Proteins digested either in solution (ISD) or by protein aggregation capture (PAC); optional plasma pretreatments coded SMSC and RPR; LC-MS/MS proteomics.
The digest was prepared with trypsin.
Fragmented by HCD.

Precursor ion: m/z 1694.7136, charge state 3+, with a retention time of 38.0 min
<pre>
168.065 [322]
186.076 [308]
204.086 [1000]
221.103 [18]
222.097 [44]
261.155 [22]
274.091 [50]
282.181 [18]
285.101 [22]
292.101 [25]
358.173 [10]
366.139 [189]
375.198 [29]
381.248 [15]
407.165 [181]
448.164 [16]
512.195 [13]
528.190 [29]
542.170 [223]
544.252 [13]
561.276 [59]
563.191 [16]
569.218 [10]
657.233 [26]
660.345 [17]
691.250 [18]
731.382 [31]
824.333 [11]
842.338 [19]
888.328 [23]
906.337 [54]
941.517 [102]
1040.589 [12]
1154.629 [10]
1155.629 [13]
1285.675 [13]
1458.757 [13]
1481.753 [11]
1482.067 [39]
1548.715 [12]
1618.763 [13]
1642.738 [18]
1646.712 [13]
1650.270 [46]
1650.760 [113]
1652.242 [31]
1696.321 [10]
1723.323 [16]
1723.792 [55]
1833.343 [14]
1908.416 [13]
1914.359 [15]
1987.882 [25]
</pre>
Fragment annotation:
y_3 +GGK	261.155
y_4 +N	375.198
y_5 +W	561.276
y_6 +V	660.345
y_7 +A	731.382
y_9 +PI	941.517
y_10 +V	1040.589
y_11 +N	1154.629
y_12 +M	1285.675
b_2 +M[Oxidation]H	285.101
b_3 +Y	448.164
b_4 +D	563.191
b_5 +Q	691.250
b_7 +SQ	906.337
y_4-NH3	358.173
y_5-NH3	544.252
b_2-CH4SO	221.103
b_7-CH4SO	842.338
b_7-H2O	888.328
HexNAc-2H2O	168.065
HexNAc-H2O	186.076
HexNAc	204.086
NeuAc-H2O	274.091
NeuAc	292.101
HexHexNAc	366.139
HexHexNAcFuc	512.195
Hex2HexNAc	528.190
HexHexNAcNeuAc	657.233
Y0^2+	1548.715
Y1^2+	1650.270
internal-PIA	282.181
internal-VPIA	381.248
y_11 isotope	1155.629
Y1^2+ isotope	1650.760
Possible peptides:
1. M[Oxidation]HYDQSQPPYYN[Glycan:HexNAc3Hex4Fuc1NeuAc2]VTAMNVPIAVWNGGK, 0.90
PTMs: oxidation on M1 and an N-glycan of composition HexNAc3Hex4Fuc1NeuAc2 on N12; Chemical formula: C215H325N41O96S2; Monoisotopic mass: 5081.1251 Da; Precursor mass error: -1.2 ppm; Intensity explained: 78%; Cleavages seen: 14 of 26; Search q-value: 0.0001; Order not shown by the fragments: M1-H2, S6-Q7, P8-A15, P19-I20, G25-K27